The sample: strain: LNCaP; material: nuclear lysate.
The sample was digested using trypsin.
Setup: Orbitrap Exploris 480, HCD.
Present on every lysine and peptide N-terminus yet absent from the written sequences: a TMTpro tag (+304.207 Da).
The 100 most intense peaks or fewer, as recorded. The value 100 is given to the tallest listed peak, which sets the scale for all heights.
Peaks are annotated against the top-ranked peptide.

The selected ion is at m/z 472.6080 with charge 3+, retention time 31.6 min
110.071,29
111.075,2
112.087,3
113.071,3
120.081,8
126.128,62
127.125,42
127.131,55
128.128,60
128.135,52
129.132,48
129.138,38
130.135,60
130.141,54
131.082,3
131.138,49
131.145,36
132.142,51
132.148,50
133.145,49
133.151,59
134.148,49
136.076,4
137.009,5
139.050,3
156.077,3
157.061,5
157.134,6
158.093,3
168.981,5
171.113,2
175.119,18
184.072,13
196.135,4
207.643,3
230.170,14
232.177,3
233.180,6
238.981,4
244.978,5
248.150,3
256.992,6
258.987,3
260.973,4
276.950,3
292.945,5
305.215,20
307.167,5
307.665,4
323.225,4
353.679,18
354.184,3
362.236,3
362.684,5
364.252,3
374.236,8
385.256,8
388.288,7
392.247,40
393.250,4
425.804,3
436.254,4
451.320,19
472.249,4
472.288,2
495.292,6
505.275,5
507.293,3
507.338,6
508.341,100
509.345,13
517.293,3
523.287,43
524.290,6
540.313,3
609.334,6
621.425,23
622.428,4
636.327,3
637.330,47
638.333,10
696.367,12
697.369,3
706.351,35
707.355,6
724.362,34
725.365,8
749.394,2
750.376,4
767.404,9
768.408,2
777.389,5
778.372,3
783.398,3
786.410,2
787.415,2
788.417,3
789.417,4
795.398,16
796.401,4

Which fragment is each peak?
* 451.320 = y(1) +K
* 508.341 = y(2) +G
* 621.425 = y(3) +L
* 392.247 = b(1) +S
* 523.287 = b(2) +M
* 637.330 = b(3) +N
* 724.362 = b(4) +S
* 795.398 = b(5) +A
* 505.275 = b(2)-18
* 706.351 = b(4)-18
* 777.389 = b(5)-18
* 778.372 = b(5)-17
* 364.252 = a(1)
* 495.292 = a(2)
* 609.334 = a(3)
* 696.367 = a(4)
* 767.404 = a(5)
* 171.113 = internal-LG
* 305.215 = cleaved tag
* 126.128 = reporter ion
* 127.125 = reporter ion
* 127.131 = reporter ion
* 128.128 = reporter ion
* 128.135 = reporter ion
* 129.132 = reporter ion
* 129.138 = reporter ion
* 130.135 = reporter ion
* 130.141 = reporter ion
* 131.138 = reporter ion
* 131.145 = reporter ion
* 132.142 = reporter ion
* 132.148 = reporter ion
* 133.145 = reporter ion
* 133.151 = reporter ion
* 134.148 = reporter ion
* 393.250 = b(1) M+1
* 509.345 = y(2) M+1
* 524.290 = b(2) M+1
* 622.428 = y(3) M+1
* 638.333 = b(3) M+1
* 697.369 = a(4) M+1
* 707.355 = b(4)-18 M+1
* 725.365 = b(4) M+1
* 768.408 = a(5) M+1
* 796.401 = b(5) M+1

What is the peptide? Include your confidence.
SMNSALGK
How sure: 0.99